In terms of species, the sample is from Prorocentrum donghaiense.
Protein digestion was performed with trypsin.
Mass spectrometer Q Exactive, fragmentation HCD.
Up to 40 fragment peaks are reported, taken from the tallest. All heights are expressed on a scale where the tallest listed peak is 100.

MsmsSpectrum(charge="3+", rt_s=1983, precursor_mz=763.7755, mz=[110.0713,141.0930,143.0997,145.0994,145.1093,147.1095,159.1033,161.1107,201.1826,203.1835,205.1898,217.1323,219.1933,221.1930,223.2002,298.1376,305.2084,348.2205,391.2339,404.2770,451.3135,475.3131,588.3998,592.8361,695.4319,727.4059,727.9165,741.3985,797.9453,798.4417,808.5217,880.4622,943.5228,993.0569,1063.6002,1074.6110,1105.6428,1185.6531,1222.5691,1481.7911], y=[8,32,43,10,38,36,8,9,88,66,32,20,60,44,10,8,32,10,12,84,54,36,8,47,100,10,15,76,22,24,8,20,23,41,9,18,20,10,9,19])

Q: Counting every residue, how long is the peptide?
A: 15 residues in total.

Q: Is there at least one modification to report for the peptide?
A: Yes (an iTRAQ 8-plex tag on the N-terminus and an iTRAQ 8-plex tag on K15).

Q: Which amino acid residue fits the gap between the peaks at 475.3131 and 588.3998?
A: Observed 113.0867, residue mass 113.0841, matched to leucine or isoleucine (L/I).

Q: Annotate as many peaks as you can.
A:
695.4319 → y3
404.2770 → b1
741.3985 → b11^2
451.3135 → y1
592.8361 → b8^2
475.3131 → b2
305.2084 → cleaved tag
798.4417 → b12^2 13C
943.5228 → y14^2
797.9453 → b12^2
1105.6428 → y7
1481.7911 → b11
348.2205 → y3^2
298.1376 → internal PAE
808.5217 → y4
110.0713 → imm(H)
588.3998 → b3

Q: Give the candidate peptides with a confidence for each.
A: [+304.2054]-VALSHTRDPAEIPFK[+304.2054]
Assignment confidence: high, 99%
Not ruled out: none

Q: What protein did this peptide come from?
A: Glyceraldehyde-3-phosphate dehydrogenase (GAPDH, T2B2L6), residues 53 to 67 (shared; other genes: 11).

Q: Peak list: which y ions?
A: y1, y3, y4, y7 and y14.